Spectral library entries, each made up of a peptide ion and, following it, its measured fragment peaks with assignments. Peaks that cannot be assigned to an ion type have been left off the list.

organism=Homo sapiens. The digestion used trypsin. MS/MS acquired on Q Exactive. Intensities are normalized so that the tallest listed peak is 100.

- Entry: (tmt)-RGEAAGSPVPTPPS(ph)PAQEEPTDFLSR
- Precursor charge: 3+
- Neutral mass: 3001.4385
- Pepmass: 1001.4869
Mass & intensity & ion \\
1026.5865 & 100 & a9 \\
230.1696 & 95 & cleaved tag \\
835.4263 & 70 & y7 \\
522.3024 & 65 & y4 \\
1224.6855 & 43 & a11 \\
1054.5807 & 33 & b9 \\
1389.6691 & 33 & y12 \\
478.2603 & 32 & b8++ \\
469.2556 & 29 & b8-H2O++ \\
175.1182 & 29 & y1 \\
527.7956 & 28 & b9++ \\
181.0962 & 27 & int. PT-H2O \\
1252.6825 & 26 & b11 \\
841.4362 & 21 & b7-NH3 \\
840.4481 & 21 & b7-H2O \\
362.1102 & 20 & int. PPS(ph) \\
1093.5140 & 20 & y9 \\
964.4689 & 19 & y8 \\
171.1120 & 19 & int. PT-CO \\
858.4603 & 18 & b7 \\
429.7327 & 18 & b7++ \\
199.1073 & 18 & int. PT \\
830.4644 & 15 & a7 \\
245.1235 & 13 & y2-NH3 \\
1221.5797 & 13 & y10 \\
314.1339 & 13 & int. PTD \\
1556.7291 & 12 & y14-H3PO4 isotope \\
1204.5466 & 12 & y10-NH3 \\
420.7291 & 12 & b7-H2O++ \\
120.0804 & 11 & imm F \\
955.5084 & 11 & b8 \\
697.3824 & 11 & b5-NH3 \\
626.8501 & 10 & b11++ \\
1555.7303 & 10 & y14-H3PO4 \\
1234.6715 & 10 & b11-H2O \\
572.3312 & 10 & b3 \\
387.1495 & 10 & int. QEE \\
169.0966 & 9 & int. PA \\
$$$$
ID confidence: probable

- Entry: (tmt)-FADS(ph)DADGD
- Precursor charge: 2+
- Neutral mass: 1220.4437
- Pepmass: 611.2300
Mass & intensity & ion \\
747.3483 & 100 & b5-H3PO4 \\
134.0444 & 54 & y1 \\
230.1696 & 52 & cleaved tag \\
448.2743 & 40 & b2 \\
377.2375 & 35 & b1 \\
191.0656 & 28 & y2 \\
173.0552 & 23 & y2-H2O \\
563.3006 & 22 & b3 \\
349.2428 & 16 & a1 \\
818.3805 & 12 & b6-H3PO4 \\
632.3203 & 10 & b4-H3PO4 \\
933.4104 & 9 & b7-H3PO4 \\
420.2795 & 8 & a2 \\
116.0336 & 6 & y1-H2O \\
187.0706 & 6 & int. AD \\
845.3245 & 5 & b5 \\
288.0821 & 5 & y3-H2O \\
120.0803 & 4 & imm F \\
$$$$
ID confidence: secure

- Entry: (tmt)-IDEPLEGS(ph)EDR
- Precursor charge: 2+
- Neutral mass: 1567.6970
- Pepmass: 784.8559
Mass & intensity & ion \\
230.1696 & 100 & cleaved tag \\
175.1185 & 70 & y1 \\
458.2802 & 54 & b2 \\
587.3234 & 45 & b3 \\
735.8663 & 40 & p-H3PO4++ \\
884.4090 & 30 & y8-H3PO4 \\
290.1453 & 25 & y2 \\
1013.4527 & 24 & y9-H3PO4 \\
545.2307 & 21 & y5-H3PO4 \\
158.0918 & 19 & y1-NH3 \\
797.4590 & 18 & b5 \\
343.2542 & 16 & b1 \\
559.3301 & 14 & a3 \\
926.4933 & 13 & b6 \\
315.2592 & 12 & a1 \\
112.0866 & 10 & imm R-NH3 \\
769.4592 & 9 & a5 \\
674.2759 & 7 & y6-H3PO4 \\
$$$$
ID confidence: secure

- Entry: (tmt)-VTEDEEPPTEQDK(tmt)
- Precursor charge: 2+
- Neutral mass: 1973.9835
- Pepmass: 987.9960
Mass & intensity & ion \\
230.1698 & 100 & cleaved tag \\
376.2751 & 44 & y1 \\
674.3546 & 36 & b4 \\
1043.5544 & 28 & y7 \\
932.4363 & 24 & b6 \\
329.2383 & 20 & b1 \\
301.2426 & 18 & a1 \\
946.5001 & 17 & y6 \\
904.4451 & 16 & a6 \\
803.3976 & 15 & b5 \\
619.3616 & 12 & y3 \\
430.2864 & 10 & b2 \\
748.4113 & 6 & y4 \\
1029.4918 & 6 & b7 \\
522.2830 & 6 & y7++ \\
559.3296 & 5 & b3 \\
491.3011 & 5 & y2 \\
831.4404 & 4 & y5-H2O \\
775.4023 & 4 & a5 \\
668.2896 & 4 & int. PPTEQD \\
346.1241 & 4 & int. TED \\
553.2627 & 4 & int. PPTEQ \\
$$$$
ID confidence: secure